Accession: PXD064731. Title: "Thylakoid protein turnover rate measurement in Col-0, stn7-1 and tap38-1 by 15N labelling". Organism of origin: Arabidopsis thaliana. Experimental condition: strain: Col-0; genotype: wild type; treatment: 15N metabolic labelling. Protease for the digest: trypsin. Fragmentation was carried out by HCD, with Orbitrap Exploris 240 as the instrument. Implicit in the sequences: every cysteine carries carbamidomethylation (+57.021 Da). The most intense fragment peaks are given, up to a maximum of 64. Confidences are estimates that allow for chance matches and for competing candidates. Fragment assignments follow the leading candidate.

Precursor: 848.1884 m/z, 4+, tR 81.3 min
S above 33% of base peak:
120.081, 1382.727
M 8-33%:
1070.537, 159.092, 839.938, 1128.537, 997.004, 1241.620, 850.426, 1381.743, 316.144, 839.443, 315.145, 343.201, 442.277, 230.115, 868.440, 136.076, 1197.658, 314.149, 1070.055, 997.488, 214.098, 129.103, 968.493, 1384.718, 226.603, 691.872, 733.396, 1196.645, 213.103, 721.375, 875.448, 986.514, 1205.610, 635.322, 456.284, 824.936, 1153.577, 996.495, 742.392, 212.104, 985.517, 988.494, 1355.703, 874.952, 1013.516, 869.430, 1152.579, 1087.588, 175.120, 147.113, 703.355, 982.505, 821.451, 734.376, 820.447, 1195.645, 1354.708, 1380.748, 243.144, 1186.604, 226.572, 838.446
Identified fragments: y1+ at 147.113 | y9+ at 1087.588 | y15++ at 874.952 | y17++ at 996.495 | y18++ at 1070.055 | b8+ at 721.375 | b9+ at 868.440 | b13+ at 1152.579 | y1-H2O+ at 129.103 | y13-NH3++ at 742.392 | b8-H2O+ at 703.355 | b9-H2O+ at 850.426 | imm F at 120.081 | imm Y at 136.076 | imm W at 159.092 | y15++ isotope at 875.448 | y17++ isotope at 997.004 | b13+ isotope at 1153.577
Candidates, best first: {"SPHGAALSFLGGGVFGWTFGQEVANHTLQLYK": "90%"}
Share of listed intensity explained: 34%
Bond coverage: 8 of 31
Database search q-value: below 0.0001
Precursor neutral mass: 3388.724 Da
Order not fixed by the main ion series: S1-S8, L10-G13, G16-W17, T18-V23, A24-Y31
Apparently also in the isolation window: TGALLLDGNTLNYFGK (2+), giving b3+ at 230.115 | b4+ at 343.201 | b5+ at 456.284 | y10+ at 1128.537 | y11+ at 1241.620 | y12+ at 1354.708